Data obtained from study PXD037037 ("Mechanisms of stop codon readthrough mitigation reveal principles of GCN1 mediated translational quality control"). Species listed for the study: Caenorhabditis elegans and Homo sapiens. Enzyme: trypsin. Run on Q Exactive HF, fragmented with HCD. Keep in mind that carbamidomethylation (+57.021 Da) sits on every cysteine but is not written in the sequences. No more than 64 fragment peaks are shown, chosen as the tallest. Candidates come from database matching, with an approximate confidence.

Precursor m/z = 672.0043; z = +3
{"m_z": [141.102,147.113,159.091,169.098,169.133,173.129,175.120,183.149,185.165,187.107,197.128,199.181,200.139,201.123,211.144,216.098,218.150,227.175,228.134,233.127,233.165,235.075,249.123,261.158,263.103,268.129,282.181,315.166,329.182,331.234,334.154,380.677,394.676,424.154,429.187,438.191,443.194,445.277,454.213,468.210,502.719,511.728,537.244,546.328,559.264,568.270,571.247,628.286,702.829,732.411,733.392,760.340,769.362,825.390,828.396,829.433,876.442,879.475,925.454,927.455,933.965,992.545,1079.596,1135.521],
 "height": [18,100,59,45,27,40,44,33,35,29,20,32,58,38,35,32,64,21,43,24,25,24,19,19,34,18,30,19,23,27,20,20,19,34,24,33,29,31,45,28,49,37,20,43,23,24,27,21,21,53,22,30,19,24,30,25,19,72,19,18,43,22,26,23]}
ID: FN[Deamidated]GGGHINHSIFWTNLAK, secure, 99%
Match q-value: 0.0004 | Residues the ladder does not order: G3-H9
Labelled peaks: y1 (147.11), y2 (218.15), y3 (331.23), y4 (445.28), y5 (546.33), y6 (732.41), y7 (879.48), y8 (992.55), y9 (1079.60), y16++ (876.44), y17++ (933.97), b2 (263.10), b9++ (468.21), b10++ (511.73), b11 (1135.52), b11++ (568.27), y2-H2O (200.14), y2-NH3 (201.12), b10-H2O++ (502.72), b11-H2O++ (559.26), b17-H2O++ (925.45), internal-TN (216.10), internal-IN (228.13), internal-IF-CO (233.17), internal-IF (261.16), internal-TNL (329.18), internal-FW (334.15), immonium W (159.09)